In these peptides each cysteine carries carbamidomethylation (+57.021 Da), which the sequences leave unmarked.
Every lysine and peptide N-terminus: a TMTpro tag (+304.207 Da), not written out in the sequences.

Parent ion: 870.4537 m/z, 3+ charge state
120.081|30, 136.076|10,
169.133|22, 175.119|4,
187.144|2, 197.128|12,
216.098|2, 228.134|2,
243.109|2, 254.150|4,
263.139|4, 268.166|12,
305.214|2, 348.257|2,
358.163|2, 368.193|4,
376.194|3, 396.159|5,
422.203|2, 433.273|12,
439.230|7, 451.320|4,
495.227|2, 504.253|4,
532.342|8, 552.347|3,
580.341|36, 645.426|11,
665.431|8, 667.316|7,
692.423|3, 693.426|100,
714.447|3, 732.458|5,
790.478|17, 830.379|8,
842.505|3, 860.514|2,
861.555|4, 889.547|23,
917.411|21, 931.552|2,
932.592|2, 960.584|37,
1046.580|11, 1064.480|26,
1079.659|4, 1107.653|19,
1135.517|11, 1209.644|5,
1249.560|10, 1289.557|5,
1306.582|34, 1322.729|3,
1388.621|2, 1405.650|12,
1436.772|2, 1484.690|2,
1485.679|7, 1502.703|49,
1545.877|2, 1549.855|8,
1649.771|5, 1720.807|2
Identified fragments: 120.081 imm. F, 136.076 imm. Y, 169.133 int. PV-CO, 175.119 y1, 197.128 int. PV, 216.098 int. QS, 243.109 int. GNA, 254.150 int. PVG, 268.166 int. PVA, 305.214 intact tag, 368.193 int. PVGN, 376.194 y3, 433.273 b1, 439.230 int. PVGNA, 504.253 y4, 552.347 a2, 580.341 b2, 665.431 a3, 667.316 y5, 693.426 b3, 790.478 b4, 830.379 y6, 861.555 a5, 889.547 b5, 917.411 y7, 932.592 a6, 960.584 b6, 1064.480 y8, 1079.659 a7, 1107.653 b7, 1135.517 y9, 1249.560 y10, 1289.557 y11-NH3, 1306.582 y11, 1388.621 y12-NH3, 1405.650 y12, 1484.690 y13-H2O, 1485.679 y13-NH3, 1502.703 y13, 1545.877 b12, 1649.771 y14, 1720.807 y15
Call: QFLPVAFPVGNAFSYYQSNR
Confidence in the match: 0.99
Could also be: none close
Mods: only the fixed ones; Elemental formula: C117[13C]7H178N28[15N]2O32; Monoisotopic mass: 2608.3399 Da; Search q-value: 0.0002; Source protein: Endoplasmic reticulum transmembrane helix translocase (Atp13a1, A6KAB6); Residues: 182-201; Order not shown by the fragments: S18-N19

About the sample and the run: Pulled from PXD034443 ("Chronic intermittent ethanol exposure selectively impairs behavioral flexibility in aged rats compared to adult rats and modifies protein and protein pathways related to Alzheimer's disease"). Organism of origin: Rattus norvegicus. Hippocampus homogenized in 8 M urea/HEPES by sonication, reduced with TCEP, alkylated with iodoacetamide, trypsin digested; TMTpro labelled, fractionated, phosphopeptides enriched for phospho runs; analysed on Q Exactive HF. Experimental condition: material: hippocampus; time: aged (70 weeks old at start); tmt mix: ethanol gavage and water gavage rats; fraction: 1. Proteins were cut into peptides with trypsin. Which instrument? Q Exactive HF.